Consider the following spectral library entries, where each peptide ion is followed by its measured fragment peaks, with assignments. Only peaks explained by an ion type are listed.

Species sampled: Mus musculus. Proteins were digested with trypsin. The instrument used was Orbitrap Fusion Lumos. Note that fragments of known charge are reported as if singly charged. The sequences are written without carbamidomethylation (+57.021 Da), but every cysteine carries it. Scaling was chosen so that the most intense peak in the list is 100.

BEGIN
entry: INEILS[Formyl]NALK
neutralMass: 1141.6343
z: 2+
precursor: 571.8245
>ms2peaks
129.102 ... 31 "y1-H2O"; 130.086 ... 17 "y1-NH3"; 147.113 ... 37 "y1"; 200.140 ... 18 "a2"; 211.108 ... 23 "b2-NH3";
228.134 ... 50 "b2"; 242.186 ... 9 "y2-H2O"; 260.197 ... 28 "y2"; 329.182 ... 20 "a3"; 340.150 ... 23 "b3-NH3";
357.177 ... 41 "b3"; 414.199 ... 18 "internal LS[Formyl]NA"; 445.280 ... 8 "y4"; 542.296 ... 11 "y5-H2O"; 560.307 ... 29 "y5";
673.389 ... 100 "y6"; 786.472 ... 56 "y7"; 915.515 ... 64 "y8"; 1029.553 ... 61 "y9"
END
Chance of being right: 0.90

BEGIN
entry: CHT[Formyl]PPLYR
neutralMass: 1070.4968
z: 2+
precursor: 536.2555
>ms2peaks
110.071 ... 8 "Imm-H"; 133.043 ... 2 "a1"; 136.076 ... 12 "Imm-Y"; 158.093 ... 2 "y1-NH3"; 175.119 ... 14 "y1";
183.150 ... 1 "internal PL-CO"; 209.093 ... 4 "internal T[Formyl]P-H2O"; 211.144 ... 1 "internal PL"; 227.104 ... 1 "internal T[Formyl]P"; 239.114 ... 1 "internal HT[Formyl]-CO";
249.099 ... 2 "internal HT[Formyl]-H2O"; 249.160 ... 6 "internal LY-CO"; 267.110 ... 9 "internal HT[Formyl]"; 270.103 ... 11 "a2"; 277.155 ... 14 "internal LY";
280.087 ... 4 "b2-H2O"; 298.098 ... 52 "b2"; 321.157 ... 3 "y2-NH3"; 338.184 ... 10 "y2"; 409.130 ... 2 "b3-H2O";
427.141 ... 10 "b3"; 447.237 ... 3 "y7-H2O(2+)"; 451.267 ... 2 "y3"; 471.262 ... 2 "internal PPLY"; 527.254 ... 5 "p-H2O(2+)";
531.294 ... 2 "y4-NH3"; 548.321 ... 12 "y4"; 628.346 ... 6 "y5-NH3"; 645.373 ... 100 "y5"; 734.329 ... 1 "b6";
756.404 ... 63 "y6-H2O"; 774.415 ... 23 "y6"; 911.476 ... 13 "y7"
END
Chance of being right: 0.90